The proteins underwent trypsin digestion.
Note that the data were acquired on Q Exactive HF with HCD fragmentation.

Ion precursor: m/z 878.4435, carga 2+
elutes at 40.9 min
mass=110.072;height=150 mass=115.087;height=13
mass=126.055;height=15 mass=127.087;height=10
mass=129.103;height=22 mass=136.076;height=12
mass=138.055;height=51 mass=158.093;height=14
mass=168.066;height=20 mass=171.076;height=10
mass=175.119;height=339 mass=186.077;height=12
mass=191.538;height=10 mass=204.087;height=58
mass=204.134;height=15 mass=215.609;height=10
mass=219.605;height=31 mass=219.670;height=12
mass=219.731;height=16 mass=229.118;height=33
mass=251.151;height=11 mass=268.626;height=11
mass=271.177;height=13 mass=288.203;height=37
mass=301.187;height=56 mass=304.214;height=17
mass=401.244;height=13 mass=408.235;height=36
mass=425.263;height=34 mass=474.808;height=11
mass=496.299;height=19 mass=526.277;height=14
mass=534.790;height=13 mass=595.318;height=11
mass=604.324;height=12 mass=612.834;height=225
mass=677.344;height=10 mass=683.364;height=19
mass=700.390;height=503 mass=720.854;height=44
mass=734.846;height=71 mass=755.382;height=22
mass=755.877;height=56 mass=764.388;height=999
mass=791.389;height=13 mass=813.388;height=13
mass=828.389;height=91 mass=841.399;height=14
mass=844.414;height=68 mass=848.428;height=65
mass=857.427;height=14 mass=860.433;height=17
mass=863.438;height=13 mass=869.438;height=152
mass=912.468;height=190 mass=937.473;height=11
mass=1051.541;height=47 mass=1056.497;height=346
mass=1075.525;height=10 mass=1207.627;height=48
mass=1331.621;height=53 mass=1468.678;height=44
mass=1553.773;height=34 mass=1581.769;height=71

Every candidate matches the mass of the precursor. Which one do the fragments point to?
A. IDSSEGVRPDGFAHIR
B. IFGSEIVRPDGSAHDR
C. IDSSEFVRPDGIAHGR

A fits best.

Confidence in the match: confident
Fragment matches: {"764.39": "y14++", "700.39": "y6", "1056.50": "b10", "175.12": "y1", "612.83": "y11++", "912.47": "y8", "869.44": "precursor-H2O++", "110.07": "imm H", "734.85": "b14++", "1581.77": "b15", "844.41": "b8", "755.88": "y14-NH3++", "1331.62": "b13", "1207.63": "y11-NH3", "1051.54": "y9-NH3", "1468.68": "b14", "288.20": "y2", "408.24": "y3-NH3", "1553.77": "a15", "425.26": "y3", "229.12": "b2", "755.38": "y14-H2O++", "683.36": "y6-NH3", "496.30": "y4", "526.28": "y9-NH3++", "158.09": "y1-NH3", "534.79": "y9++", "271.18": "y2-NH3", "791.39": "b15++", "813.39": "y15-NH3++", "604.32": "y11-NH3++", "251.15": "int(HI)"}